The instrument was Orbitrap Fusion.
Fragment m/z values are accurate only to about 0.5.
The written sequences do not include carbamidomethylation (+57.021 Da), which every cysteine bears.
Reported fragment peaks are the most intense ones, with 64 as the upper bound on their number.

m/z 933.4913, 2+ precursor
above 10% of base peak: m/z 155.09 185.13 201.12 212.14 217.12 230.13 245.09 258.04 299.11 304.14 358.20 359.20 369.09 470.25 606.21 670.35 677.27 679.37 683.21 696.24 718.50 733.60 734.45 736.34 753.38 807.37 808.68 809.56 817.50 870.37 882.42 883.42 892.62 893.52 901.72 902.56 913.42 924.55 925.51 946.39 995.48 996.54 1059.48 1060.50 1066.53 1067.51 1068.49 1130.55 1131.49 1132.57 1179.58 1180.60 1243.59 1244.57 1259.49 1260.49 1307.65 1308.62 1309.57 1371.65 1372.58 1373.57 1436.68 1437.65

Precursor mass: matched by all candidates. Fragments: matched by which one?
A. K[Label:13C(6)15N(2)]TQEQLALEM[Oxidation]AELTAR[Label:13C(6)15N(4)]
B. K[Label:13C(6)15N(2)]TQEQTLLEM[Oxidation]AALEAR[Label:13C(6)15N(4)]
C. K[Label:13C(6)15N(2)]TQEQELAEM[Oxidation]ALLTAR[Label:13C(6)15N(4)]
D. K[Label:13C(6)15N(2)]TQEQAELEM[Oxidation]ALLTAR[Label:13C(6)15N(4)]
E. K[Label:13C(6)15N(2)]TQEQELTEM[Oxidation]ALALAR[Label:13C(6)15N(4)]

Answer: A, K[Label:13C(6)15N(2)]TQEQLALEM[Oxidation]AELTAR[Label:13C(6)15N(4)]. Matched fragment ions of the b and y series: 11 for A, 3 for B, 4 for C, 4 for D and 4 for E.

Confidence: 99%
Fragment ions: 1130.55 y10 | 924.55 parent-H2O^2 | 1179.58 b10-NH3 | 1180.60 b10-NH3 isotope | 1059.48 y9 | 470.25 y4 | 185.13 y1 | 946.39 y8 | 807.37 b7 | 1243.59 y11 | 736.34 b6 | 1060.50 y9 isotope | 606.21 b5-NH3 | 1244.57 y11 isotope | 718.50 b6-H2O | 670.35 y6 | 1371.65 y12 | 817.50 y7